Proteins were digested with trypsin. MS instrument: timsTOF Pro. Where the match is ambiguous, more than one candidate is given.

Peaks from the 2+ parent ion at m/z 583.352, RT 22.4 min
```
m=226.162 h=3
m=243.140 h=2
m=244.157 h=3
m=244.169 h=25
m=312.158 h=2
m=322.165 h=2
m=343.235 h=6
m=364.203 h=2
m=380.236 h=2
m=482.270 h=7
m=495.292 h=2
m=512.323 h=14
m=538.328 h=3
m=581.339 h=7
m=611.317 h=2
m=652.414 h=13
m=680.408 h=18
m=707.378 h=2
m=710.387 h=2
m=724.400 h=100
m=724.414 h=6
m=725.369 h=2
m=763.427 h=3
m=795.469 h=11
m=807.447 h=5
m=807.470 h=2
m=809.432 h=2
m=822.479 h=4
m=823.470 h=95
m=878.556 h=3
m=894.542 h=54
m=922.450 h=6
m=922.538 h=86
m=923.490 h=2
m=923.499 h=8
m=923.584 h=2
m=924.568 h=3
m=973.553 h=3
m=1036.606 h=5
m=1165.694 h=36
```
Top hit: IELRPDVVPK (high)
Modifications: none
Molecular formula: C53H92N14O15
Theoretical neutral mass: 1164.6867 Da
Bonds covered: 5 of 9
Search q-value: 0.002
Order not fixed by the main ion series: I1-E2, L3-R4, P5-D6, P9-K10
Explained peaks: y2+ at 244.169, y3+ at 343.235, y8+ at 923.584, b4+ at 512.323, b6+ at 724.400, b7+ at 823.470, b8+ at 922.538, b4-NH3+ at 495.292, b6-NH3+ at 707.378, a8+ at 894.542, p+ at 1165.694, PDV internal at 312.158, LRPD internal at 482.270